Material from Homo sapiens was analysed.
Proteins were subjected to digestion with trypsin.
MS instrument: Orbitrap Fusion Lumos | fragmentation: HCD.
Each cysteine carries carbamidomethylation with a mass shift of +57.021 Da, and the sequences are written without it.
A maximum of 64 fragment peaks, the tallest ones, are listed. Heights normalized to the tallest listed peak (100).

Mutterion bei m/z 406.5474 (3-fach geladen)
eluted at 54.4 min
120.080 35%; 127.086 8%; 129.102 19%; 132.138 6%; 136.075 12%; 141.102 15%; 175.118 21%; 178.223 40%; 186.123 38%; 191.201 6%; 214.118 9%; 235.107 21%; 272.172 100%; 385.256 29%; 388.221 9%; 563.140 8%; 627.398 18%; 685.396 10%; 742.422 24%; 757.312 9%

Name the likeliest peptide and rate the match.
NVDFDK[GG]LPR (prob. 99%)

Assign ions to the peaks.
120.080 is immonium F, 175.118 is y1+, 186.123 is a2+, 214.118 is b2+, 272.172 is y2+, 385.256 is y3+, 627.398 is y4+, 742.422 is y5+

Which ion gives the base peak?
The ion observed at m/z 272.172 is y2+. It represents the last 2 residues (PR), charge 1+.

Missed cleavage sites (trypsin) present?
Missed cleavages: none.